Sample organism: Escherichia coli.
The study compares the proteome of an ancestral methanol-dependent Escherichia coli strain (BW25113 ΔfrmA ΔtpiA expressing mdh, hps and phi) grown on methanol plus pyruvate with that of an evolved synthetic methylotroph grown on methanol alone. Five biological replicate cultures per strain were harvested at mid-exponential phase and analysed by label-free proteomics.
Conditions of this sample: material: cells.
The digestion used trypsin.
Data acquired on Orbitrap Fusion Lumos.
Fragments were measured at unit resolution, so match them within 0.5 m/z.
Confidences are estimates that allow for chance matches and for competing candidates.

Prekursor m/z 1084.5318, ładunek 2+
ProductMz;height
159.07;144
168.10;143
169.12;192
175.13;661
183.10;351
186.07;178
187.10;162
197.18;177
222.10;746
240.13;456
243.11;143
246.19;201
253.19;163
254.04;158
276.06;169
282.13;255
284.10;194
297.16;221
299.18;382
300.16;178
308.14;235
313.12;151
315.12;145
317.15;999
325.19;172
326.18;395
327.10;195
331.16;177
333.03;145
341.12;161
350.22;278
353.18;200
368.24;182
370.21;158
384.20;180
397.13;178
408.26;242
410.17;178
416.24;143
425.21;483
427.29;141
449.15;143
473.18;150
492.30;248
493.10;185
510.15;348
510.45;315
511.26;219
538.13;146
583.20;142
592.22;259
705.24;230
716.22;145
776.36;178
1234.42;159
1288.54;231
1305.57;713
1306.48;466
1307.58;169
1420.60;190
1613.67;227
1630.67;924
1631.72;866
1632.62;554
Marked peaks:
mz,ion
175.13,y1 +R
246.19,y2 +A
317.15,y3 +A
592.22,y5 +C[Carbamidomethyl]D
705.24,y6 +I
776.36,y7 +A
1234.42,y11
1305.57,y12 +A
1420.60,y13 +D
1630.67,y15 +PL
240.13,b2 +[Gln->pyro-Glu]-QK
368.24,b3 +Q
425.21,b4 +G
538.13,b5 +I
299.18,y3-18
1288.54,y12-17
1613.67,y15-17
222.10,b2-18
350.22,b3-18
408.26,b4-17
397.13,a4
159.07,imm. W
1306.48,y12 13C
1631.72,y15 13C
Sequences that fit:
1. [Gln->pyro-Glu]-QKQGIPLDAGSWQAIC[Carbamidomethyl]DAAR - 0.99
Modified residues: cyclisation to pyroglutamate on the N-terminus and carbamidomethylation on C16
From protein: Hydroxycarboxylate dehydrogenase B (hcxB, P30178)
Species: Escherichia coli